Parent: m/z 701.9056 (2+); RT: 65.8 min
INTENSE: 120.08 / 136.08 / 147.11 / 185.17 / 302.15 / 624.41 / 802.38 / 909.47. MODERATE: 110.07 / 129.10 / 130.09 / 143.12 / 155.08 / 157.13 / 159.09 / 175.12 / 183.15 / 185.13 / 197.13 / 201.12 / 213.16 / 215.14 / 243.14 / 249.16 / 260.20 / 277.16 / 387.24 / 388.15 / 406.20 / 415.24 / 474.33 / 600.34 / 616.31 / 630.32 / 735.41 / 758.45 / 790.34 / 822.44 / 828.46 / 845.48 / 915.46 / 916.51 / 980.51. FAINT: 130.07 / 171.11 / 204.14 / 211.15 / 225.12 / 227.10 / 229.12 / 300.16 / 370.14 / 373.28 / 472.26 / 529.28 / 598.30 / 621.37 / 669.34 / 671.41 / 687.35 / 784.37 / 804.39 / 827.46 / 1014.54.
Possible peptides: {"YLEILM[Oxidation]PPLIGK": 0.90}
Modified residues: oxidation on M6 | Molecular formula: C67H111N13O17S | Precursor mass error: +1.8 ppm | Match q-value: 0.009 | Neutral mass: 1401.797 Da | Residues the ladder does not order: Y1-L2, I4-M6, P7-I10
Fragment ions:
147.11	y1+
204.14	y2+
624.41	y6+
277.16	b2+
406.20	b3+
129.10	y1-H2O+
130.09	y1-NH3+
249.16	a2+
136.08	imm(Y)

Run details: The peptides result from digestion with trypsin. Fragment ions were generated by HCD.